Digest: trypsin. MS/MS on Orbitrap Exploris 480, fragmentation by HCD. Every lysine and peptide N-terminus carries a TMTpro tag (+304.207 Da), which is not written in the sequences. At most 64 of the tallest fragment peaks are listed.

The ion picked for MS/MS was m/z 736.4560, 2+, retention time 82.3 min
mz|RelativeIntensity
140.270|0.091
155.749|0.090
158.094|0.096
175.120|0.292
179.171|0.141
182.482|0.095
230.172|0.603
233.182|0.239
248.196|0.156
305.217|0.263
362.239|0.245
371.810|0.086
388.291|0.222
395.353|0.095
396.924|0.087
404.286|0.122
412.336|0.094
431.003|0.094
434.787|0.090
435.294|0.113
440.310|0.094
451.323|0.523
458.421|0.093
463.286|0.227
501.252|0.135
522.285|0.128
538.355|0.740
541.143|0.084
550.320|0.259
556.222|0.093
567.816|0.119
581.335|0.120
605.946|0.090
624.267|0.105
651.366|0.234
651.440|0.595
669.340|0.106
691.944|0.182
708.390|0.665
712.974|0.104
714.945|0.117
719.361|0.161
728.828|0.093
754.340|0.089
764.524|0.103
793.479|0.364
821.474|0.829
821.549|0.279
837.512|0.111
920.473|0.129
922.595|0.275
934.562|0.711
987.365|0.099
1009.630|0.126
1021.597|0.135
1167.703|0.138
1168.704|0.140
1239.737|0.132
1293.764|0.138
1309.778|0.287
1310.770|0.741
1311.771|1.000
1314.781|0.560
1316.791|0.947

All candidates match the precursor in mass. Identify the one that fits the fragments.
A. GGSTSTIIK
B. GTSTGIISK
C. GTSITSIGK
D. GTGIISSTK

Selected: B, GTSTGIISK. Matched fragment ions of the b and y series: 3 for A, 15 for B, 7 for C and 5 for D.

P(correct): 99%
Matched peaks: 305.217 (tag ion), 362.239 (b1), 435.294 (a2), 451.323 (y1), 463.286 (b2), 538.355 (y2), 550.320 (b3), 651.366 (b4), 651.440 (y3), 708.390 (b5), 764.524 (y4), 793.479 (a6), 821.474 (b6), 821.549 (y5), 922.595 (y6), 934.562 (b7), 1009.630 (y7), 1021.597 (b8)